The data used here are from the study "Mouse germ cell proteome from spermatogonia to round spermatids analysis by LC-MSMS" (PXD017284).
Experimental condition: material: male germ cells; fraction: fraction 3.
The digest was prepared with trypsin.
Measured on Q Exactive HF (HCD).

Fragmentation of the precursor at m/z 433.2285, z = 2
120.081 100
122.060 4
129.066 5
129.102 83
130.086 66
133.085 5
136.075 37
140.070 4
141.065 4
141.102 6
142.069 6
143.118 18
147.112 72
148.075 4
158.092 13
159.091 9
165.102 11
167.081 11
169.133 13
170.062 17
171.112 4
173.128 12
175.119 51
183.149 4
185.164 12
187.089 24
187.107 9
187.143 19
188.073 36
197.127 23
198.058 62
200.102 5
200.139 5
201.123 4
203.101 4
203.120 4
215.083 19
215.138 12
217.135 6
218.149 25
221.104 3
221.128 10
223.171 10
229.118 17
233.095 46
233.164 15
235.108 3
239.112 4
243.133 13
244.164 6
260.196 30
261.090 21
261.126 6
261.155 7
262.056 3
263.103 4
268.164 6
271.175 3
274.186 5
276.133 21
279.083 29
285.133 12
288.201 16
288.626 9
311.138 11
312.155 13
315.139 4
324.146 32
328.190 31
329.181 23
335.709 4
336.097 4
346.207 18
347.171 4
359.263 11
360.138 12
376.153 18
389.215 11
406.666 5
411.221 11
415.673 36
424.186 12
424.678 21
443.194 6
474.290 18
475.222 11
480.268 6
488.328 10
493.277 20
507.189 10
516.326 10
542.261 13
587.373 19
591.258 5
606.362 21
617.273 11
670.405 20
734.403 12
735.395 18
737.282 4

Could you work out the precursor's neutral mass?
Evaluating 2 × (m/z − 1.00728) gives 864.442 Da.

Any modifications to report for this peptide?
Yes, list oxidation on M2.

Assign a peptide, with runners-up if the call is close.
MM(ox)IDVIK, probability 90%; else M(ox)MIDVIK, probability 5%
Too few site-determining ions to place the modification firmly.

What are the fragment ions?
129.102 y1-H2O
130.086 y1-NH3
147.112 y1
215.083 b2-CH4SO
260.196 y2
279.083 b2
359.263 y3
443.194 b4-CH4SO
474.290 y4
507.189 b4
542.261 b5-CH4SO
587.373 y5
670.405 y6-CH4SO
734.403 y6

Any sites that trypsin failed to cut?
No.

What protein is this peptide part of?
Structural maintenance of chromosomes protein 1B (Smc1b, Q920F6), residues 593 to 599.